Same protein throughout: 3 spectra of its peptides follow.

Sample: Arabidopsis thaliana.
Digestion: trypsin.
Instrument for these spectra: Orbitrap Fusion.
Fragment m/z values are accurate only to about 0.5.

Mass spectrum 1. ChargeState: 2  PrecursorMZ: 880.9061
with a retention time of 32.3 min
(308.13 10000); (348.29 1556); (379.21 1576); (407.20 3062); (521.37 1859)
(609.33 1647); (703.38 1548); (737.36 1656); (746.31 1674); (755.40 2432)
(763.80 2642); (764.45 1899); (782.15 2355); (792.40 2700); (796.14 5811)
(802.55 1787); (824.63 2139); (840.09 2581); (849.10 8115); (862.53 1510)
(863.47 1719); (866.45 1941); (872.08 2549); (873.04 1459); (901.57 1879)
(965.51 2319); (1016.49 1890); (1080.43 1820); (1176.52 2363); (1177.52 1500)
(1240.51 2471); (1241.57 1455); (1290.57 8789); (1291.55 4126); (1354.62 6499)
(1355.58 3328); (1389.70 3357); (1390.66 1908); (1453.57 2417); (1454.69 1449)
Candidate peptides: {"LGHVNC[Carbamidomethyl]DVEQSIM[Oxidation]SR": "99%"}
Peak identities: 308.13 -> b3, 379.21 -> a4, 407.20 -> b4, 521.37 -> b5, 609.33 -> y5, 737.36 -> y6, 796.14 -> b7 or y13(2+), 824.63 -> y14(2+), 866.45 -> y7, 872.08 -> p-18(2+), 965.51 -> y8, 1080.43 -> y9, 1240.51 -> y10, 1241.57 -> y10+i, 1354.62 -> y11, 1355.58 -> y11+i, 1453.57 -> y12, 1454.69 -> y12+i

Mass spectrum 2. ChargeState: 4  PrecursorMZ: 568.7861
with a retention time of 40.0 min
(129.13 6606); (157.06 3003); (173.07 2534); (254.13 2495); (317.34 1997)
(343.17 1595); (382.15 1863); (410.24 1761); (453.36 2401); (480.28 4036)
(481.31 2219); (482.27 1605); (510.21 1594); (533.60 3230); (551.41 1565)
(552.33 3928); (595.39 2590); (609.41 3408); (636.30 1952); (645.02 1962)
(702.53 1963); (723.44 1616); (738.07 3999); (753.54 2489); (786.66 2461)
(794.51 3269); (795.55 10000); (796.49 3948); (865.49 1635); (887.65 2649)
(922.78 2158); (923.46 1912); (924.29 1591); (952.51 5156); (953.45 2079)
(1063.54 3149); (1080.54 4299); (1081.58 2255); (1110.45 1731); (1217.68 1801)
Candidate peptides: {"GVATVAAIDADAHQSAAQDYGIK": "99%"}
Peak identities: 129.13 -> a2 or y1-18, 157.06 -> b2, 317.34 -> y3, 410.24 -> b5-18, 480.28 -> y4, 552.33 -> b7-18, 595.39 -> y5, 609.41 -> y11(2+), 636.30 -> y12-17(2+) or y12-18(2+), 645.02 -> y12(2+), 702.53 -> y13(2+), 723.44 -> y6, 738.07 -> y14(2+), 794.51 -> y7, 795.55 -> y15(2+), 865.49 -> y8, 887.65 -> y17(2+), 922.78 -> y18(2+), 952.51 -> y9, 953.45 -> y9+i, 1063.54 -> b22(2+), 1080.54 -> y10, 1081.58 -> y10+i, 1217.68 -> y11

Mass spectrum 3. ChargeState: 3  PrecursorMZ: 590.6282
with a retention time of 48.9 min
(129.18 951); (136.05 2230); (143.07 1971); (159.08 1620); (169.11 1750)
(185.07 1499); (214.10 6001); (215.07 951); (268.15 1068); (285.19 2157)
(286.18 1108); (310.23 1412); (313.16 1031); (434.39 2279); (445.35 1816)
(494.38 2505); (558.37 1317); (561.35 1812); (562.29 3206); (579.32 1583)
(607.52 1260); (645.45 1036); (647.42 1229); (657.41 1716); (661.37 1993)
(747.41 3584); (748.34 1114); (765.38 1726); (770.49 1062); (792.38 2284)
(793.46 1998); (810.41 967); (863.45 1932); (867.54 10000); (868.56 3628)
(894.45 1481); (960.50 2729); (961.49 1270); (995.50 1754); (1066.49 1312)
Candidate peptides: {"VNVGGYGYPAMVAMNVK": "99%"}
Peak identities: 129.18 -> y1-18, 136.05 -> imm. Y, 214.10 -> b2, 285.19 -> a3, 313.16 -> b3, 445.35 -> b9-18(2+), 562.29 -> y5, 647.42 -> b7, 661.37 -> y6, 792.38 -> y7, 810.41 -> b8, 863.45 -> y8, 960.50 -> y9, 961.49 -> y9+i

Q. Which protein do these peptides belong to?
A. Protein disulfide-isomerase 2-3 (PDIL2-3, O48773).

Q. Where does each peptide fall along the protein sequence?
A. GVATVAAIDADAHQSAAQDYGIK (79-101), LGHVNCDVEQSIMSR (215-229), VNVGGYGYPAMVAMNVK (348-364).

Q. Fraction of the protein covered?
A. The covered part amounts to 55 of 440 residues (12%).